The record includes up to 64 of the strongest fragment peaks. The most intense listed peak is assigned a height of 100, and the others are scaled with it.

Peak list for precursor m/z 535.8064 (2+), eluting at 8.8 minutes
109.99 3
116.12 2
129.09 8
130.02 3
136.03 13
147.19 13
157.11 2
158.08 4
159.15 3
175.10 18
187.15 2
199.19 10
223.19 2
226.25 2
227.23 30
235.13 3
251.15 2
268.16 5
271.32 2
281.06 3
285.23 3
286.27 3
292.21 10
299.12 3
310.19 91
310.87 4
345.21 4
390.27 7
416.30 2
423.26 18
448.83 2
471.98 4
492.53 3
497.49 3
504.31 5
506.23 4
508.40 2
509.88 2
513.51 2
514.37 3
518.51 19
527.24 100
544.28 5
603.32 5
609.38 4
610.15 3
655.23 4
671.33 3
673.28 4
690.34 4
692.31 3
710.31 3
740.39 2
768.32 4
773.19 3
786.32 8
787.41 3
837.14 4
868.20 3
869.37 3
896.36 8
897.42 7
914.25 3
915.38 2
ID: QRIEQLQR (prob. 0.99)
Elemental formula: C44H79N17O14
Theoretical neutral mass: 1069.5992 Da
Precursor error: -0.9 ppm
Bonds covered: 5 of 7
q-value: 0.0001
Protein match: Oxysterol-binding protein-related protein 3 (OSBPL3, Q9H4L5)
Position in protein: 830-837
Species: Homo sapiens
Observed mass: 1069.598 Da
Order taken from the database: Q1-R2, L6-Q7
Fragment matches: 175.10 y1; 786.32 y6; 896.36 b7; 544.28 y4; 673.28 y5; 158.08 y1-NH3; 787.41 y6 isotope; 416.30 y3; 740.39 a6

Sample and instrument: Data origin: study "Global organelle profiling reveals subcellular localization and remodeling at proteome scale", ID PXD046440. Species in the dataset: Homo sapiens and Human coronavirus OC43. The sample: strain: HEK293; material: cells. The sample was digested using trypsin. Acquired on Orbitrap Fusion Lumos with HCD. Fragment m/z values are accurate only to about 0.5.